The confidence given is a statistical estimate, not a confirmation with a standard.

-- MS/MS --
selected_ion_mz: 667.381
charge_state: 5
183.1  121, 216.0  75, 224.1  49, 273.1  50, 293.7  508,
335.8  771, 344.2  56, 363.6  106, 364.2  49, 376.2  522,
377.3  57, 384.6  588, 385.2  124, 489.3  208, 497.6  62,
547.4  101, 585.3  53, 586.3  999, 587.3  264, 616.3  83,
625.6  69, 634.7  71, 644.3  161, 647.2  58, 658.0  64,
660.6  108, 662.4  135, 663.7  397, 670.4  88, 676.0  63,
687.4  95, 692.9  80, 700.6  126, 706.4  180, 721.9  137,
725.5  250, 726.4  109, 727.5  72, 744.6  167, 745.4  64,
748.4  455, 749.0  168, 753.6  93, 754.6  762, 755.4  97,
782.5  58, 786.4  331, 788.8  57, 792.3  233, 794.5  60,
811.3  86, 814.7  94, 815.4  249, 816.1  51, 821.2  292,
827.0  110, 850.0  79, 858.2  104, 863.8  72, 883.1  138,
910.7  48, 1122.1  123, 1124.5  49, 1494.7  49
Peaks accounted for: 293.7 y3++, 335.8 b2-H3PO4++, 344.2 y4++, 376.2 y1, 377.3 y1 iso1, 384.6 b2++, 489.3 y2, 547.4 b5++, 586.3 y3, 625.6 b12+++, 663.7 precursor-H2O^5, 670.4 b2-H3PO4 or y4-NH3, 687.4 y4, 692.9 b15-H3PO4+++, 706.4 b9-H3PO4++ or b14+++, 721.9 b16-H3PO4+++ or y12-NH3++, 725.5 b15+++, 744.6 y5, 745.4 y5 iso1, 754.6 b16+++, 786.4 y13++, 792.3 b17+++, 821.2 b18+++, 863.8 b19+++, 1122.1 b16-H2O++
Best candidate: (+229.16)-K(+229.16)T(+79.97)PEVVQSTRPIIEGSISQGTPIK(+229.16) (high, 95%)
Molecular formula: C136[13C]12H254N34[15N]3O46P | Intensity explained: 64% | Species: Homo sapiens

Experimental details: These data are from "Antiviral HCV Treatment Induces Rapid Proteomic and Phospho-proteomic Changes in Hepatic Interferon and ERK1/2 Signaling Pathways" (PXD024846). Organism: Homo sapiens. Recorded for this sample: material: liver biopsy; clinical group: chronic hepatitis C virus infection; treatment: before and after direct-acting antiviral therapy mixed in TMT plex. The mass spectrometer was Orbitrap Fusion. Fragments were measured at unit resolution, so match them within 0.5 m/z.